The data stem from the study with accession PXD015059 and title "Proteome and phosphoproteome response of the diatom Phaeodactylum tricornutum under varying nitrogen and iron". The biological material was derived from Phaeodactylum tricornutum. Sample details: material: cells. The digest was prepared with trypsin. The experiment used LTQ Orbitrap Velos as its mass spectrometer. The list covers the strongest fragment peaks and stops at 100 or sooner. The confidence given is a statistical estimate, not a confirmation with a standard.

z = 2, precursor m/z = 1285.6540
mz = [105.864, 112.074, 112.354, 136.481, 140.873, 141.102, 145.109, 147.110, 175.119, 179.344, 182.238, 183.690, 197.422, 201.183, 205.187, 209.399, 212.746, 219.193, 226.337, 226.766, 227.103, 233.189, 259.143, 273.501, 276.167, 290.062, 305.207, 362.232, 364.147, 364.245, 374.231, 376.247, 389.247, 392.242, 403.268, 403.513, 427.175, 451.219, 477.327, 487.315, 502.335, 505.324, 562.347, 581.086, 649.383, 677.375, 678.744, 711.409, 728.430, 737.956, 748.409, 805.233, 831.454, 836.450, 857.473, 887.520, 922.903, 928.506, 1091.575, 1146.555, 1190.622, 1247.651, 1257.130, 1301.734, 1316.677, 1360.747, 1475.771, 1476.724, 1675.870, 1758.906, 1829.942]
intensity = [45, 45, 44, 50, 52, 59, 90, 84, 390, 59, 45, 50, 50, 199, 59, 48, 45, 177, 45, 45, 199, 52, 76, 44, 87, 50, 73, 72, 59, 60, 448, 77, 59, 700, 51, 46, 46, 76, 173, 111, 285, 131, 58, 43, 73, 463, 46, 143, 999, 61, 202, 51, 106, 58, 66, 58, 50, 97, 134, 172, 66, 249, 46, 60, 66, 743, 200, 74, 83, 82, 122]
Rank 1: [iTRAQ8plex]-SIGDAM[Oxidation]AEDLGVYAEPELLTR [99%]
PTMs: an iTRAQ 8-plex tag on the N-terminus and oxidation on M6 | Elemental formula: C104[13C]7H180N27[15N]O39S | Calculated mass: 2569.2888 Da | Intensity explained: 66% | Cleavages seen: 18 of 20
Labelled peaks:
- 175.119: y_1
- 276.167: y_2
- 389.247: y_3
- 502.335: y_4
- 728.430: y_6
- 857.473: y_7
- 928.506: y_8
- 1091.575: y_9
- 1190.622: y_10
- 1247.651: y_11
- 1360.747: y_12
- 1475.771: y_13
- 1675.870: y_15
- 392.242: b_1
- 505.324: b_2
- 562.347: b_3
- 677.375: b_4
- 748.409: b_5
- 259.143: y_2-NH3
- 711.409: y_6-NH3
- 487.315: b_2-H2O
- 831.454: b_6-CH4SO
- 1146.555: b_9-CH4SO
- 364.245: a_1
- 477.327: a_2
- 649.383: a_4
- 227.103: int(EP)
- 364.147: int(YAE)